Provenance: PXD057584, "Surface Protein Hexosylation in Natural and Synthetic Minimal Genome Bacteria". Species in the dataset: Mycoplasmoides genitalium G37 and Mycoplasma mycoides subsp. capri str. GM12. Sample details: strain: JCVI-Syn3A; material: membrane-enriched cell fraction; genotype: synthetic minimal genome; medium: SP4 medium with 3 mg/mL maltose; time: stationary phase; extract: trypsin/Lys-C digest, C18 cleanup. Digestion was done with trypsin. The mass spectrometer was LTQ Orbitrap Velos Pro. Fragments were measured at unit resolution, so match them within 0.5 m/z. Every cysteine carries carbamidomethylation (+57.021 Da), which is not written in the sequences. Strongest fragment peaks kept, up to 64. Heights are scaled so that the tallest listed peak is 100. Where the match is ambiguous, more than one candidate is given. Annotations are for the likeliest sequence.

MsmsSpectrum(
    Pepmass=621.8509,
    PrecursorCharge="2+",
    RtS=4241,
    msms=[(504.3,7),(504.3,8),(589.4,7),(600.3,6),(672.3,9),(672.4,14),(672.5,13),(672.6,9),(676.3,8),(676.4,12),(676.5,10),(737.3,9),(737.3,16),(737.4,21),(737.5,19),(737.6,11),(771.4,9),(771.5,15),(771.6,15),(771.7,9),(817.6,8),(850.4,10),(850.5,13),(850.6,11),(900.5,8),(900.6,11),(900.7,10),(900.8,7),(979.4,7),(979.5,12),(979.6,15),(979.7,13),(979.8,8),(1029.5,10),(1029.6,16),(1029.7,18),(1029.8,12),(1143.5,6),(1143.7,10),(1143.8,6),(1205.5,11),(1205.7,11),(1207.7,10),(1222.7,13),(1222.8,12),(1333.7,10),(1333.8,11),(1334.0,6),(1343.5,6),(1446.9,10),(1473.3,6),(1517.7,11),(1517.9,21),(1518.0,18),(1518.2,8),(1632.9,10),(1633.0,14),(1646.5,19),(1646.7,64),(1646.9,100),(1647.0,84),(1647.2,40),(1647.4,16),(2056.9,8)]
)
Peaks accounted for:
y6	672.4
y7	771.5
y8	900.6
y9	1029.7
y10	1143.7
Sequences that fit:
#1 VNEEVEIIGLK - strong
Modified residues: none
Calculated monoisotopic mass: 1241.6867 Da
Bonds covered: 5 of 10
Order not fixed by the main ion series: E6-K11